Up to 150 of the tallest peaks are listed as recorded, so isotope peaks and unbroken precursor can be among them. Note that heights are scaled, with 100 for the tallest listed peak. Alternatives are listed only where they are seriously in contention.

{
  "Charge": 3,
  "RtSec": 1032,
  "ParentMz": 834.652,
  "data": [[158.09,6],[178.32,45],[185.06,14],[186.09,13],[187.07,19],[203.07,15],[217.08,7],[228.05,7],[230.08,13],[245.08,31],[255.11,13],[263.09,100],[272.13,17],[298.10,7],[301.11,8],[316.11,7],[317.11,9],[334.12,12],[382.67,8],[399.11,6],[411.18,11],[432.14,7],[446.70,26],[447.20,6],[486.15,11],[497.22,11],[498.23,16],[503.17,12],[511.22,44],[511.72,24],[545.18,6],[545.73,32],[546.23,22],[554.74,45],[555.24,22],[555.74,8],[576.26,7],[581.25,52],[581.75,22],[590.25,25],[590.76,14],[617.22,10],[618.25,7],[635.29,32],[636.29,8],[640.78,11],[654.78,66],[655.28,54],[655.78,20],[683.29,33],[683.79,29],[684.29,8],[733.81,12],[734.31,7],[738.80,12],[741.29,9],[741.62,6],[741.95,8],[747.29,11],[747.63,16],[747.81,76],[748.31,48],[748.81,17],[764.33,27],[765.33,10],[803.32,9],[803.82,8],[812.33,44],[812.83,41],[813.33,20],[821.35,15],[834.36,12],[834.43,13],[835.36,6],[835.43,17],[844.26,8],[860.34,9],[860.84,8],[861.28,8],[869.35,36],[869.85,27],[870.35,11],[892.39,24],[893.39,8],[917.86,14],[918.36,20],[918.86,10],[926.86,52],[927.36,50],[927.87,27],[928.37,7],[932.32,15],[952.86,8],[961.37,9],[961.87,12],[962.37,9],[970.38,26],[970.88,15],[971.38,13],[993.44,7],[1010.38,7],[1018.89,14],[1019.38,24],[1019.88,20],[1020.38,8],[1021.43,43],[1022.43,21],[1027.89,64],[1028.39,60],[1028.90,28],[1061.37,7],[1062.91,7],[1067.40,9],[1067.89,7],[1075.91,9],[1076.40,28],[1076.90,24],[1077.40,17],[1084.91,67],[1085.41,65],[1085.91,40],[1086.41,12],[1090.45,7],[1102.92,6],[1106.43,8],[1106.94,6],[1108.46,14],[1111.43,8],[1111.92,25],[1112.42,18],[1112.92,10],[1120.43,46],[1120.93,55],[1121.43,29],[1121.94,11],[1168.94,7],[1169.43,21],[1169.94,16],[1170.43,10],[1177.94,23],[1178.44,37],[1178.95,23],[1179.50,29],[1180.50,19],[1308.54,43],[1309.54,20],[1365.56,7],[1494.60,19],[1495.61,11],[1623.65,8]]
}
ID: DRPEHEGAESAEGEENDSDNADE (firm)
Modifications: none; Chemical formula: C95H140N30O50; Calculated mass: 2500.9335 Da; Matched intensity: 89%; Order not shown by the fragments: D1-R2, P3-E4
Ions assigned:
263.09  y2
747.81  b14++
1084.91  b20++
654.78  b12++
1085.41  b20++ 13C
1027.89  b19++
1028.39  b19++ 13C
1120.93  b21++ 13C
655.28  b12++ 13C
581.25  b11-H2O++
926.86  b17++
927.36  b17++ 13C
748.31  b14++ 13C
1120.43  b21++
554.74  b10++
812.33  b15++
511.22  b9++
1308.54  b12
1021.43  b9
812.83  b15++ 13C
1085.91  b20++ 13C2
1178.44  b22++ 13C
869.35  b16++
683.29  b13++
635.29  b5
545.73  b10-H2O++
245.08  y2-H2O
1179.50  b11
683.79  b13++ 13C
1121.43  b21++ 13C2
1076.40  b20-NH3++
1028.90  b19++ 13C2
927.87  b17++ 13C2
764.33  b6
869.85  b16++ 13C
446.70  b8++
970.38  b18++
590.25  b11++
1111.92  b21-NH3++
511.72  b9++ 13C
892.39  b8
1076.90  b20-NH3++ 13C
1019.38  b19-NH3++
1178.95  b22++ 13C2
1177.94  b22++
555.24  b10++ 13C
581.75  b11-H2O++ 13C
546.23  b10-H2O++ 13C
1022.43  b9 13C
1169.43  b22-NH3++
1019.88  b19-NH3++ 13C
1309.54  b12 13C
918.36  b17-NH3++
813.33  b15++ 13C2
655.78  b12++ 13C2
187.07  int. EG
1494.60  b14
1180.50  b11 13C
1112.42  b21-NH3++ 13C
272.13  b2
1077.40  b20-NH3++ 13C2
748.81  b14++ 13C2
498.23  b4
1169.94  b22-NH3++ 13C
821.35  b7
970.88  b18++ 13C
203.07  int. DS
185.06  int. DS-H2O
917.86  b17-H2O++
590.76  b11++ 13C
1018.89  b19-H2O++
1108.46  b10
971.38  b18++ 13C2
186.09  int. NA
255.11  b2-NH3
230.08  int. ND
1086.41  b20++ 13C3
738.80  b14-H2O++
334.12  y3
961.87  b18-H2O++ 13C
411.18  b7++
870.35  b16++ 13C2
1121.94  b21++ 13C3
1495.61  b14 13C
1112.92  b21-NH3++ 13C2
918.86  b17-NH3++ 13C
765.33  b6 13C
1170.43  b22-NH3++ 13C2
961.37  b18-H2O++
803.32  b15-H2O++
317.11  int. NDS
962.37  b18-H2O++ 13C2
1075.91  b20-H2O++
860.34  b16-H2O++
803.82  b15-H2O++ 13C
861.28  y8-H2O
636.29  b5 13C
301.11  int. DNA
860.84  b16-H2O++ 13C
1111.43  b21-H2O++
1623.65  b15
893.39  b8 13C
382.67  b6++
555.74  b10++ 13C2
1020.38  b19-NH3++ 13C2
684.29  b13++ 13C2
928.37  b17++ 13C3
1168.94  b22-H2O++
316.11  y3-H2O
432.14  int. NDSD
1365.56  b13
993.44  a9
1090.45  b10-H2O
217.08  int. ES
158.09  int. NA-CO
447.20  b8++ 13C
545.18  y5-H2O

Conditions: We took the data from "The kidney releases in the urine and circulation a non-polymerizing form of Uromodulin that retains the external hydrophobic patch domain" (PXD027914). Experimental condition: organism: Homo sapiens; method: Orbitrap Fusion Lumos, trypsin digest, EThcD. Protease: trypsin. Ion dissociation was performed by HCD.